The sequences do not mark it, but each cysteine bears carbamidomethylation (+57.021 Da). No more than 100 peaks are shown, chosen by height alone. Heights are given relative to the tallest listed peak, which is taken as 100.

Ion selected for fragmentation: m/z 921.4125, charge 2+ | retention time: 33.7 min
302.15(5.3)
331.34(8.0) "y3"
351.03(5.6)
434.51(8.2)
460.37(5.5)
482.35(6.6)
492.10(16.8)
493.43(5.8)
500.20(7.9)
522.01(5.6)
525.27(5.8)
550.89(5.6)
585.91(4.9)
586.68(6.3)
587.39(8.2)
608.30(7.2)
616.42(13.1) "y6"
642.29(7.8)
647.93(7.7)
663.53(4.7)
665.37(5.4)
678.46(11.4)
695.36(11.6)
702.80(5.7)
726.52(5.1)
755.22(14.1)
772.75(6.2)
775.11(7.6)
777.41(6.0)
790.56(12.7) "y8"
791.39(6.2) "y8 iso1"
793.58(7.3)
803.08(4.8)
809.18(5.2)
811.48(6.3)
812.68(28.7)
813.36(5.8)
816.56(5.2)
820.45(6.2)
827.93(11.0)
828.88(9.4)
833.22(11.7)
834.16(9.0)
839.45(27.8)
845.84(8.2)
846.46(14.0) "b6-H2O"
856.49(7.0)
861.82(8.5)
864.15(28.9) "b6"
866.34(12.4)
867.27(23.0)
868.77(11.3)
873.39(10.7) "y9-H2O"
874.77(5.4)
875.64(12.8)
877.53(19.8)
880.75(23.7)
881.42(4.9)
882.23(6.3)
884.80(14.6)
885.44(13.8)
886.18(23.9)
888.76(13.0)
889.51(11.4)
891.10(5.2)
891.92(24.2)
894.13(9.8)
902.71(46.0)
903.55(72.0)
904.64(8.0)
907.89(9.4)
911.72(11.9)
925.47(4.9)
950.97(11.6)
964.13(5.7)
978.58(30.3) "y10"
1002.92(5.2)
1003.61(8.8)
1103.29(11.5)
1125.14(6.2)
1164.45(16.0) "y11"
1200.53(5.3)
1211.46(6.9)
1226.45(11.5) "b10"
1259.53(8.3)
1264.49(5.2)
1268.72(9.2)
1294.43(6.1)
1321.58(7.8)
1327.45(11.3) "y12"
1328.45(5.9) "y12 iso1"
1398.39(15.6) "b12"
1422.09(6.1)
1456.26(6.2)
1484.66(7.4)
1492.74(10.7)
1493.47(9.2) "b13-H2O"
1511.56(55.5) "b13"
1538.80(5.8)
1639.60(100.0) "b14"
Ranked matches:
* EQQEYWSTSSGDLKPS	99%
Formula: C79H116N20O31; Explained intensity: 28%; Cleavages seen: 8 of 15; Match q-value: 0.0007; Precursor neutral mass: 1840.810 Da; Specificity: one end was not made by the enzyme

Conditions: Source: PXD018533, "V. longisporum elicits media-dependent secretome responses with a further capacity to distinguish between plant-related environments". Taxon: Verticillium longisporum. Sample details: strain: Vl43; material: culture supernatant (exoproteome); medium: simulated xylem medium; time: 4 days in test medium after 4 days pre-culture. Digestion of the proteins employed trypsin. Instrument and fragmentation method: LTQ Orbitrap Velos, CID. Fragment masses are of low resolution, good to about 0.5 m/z.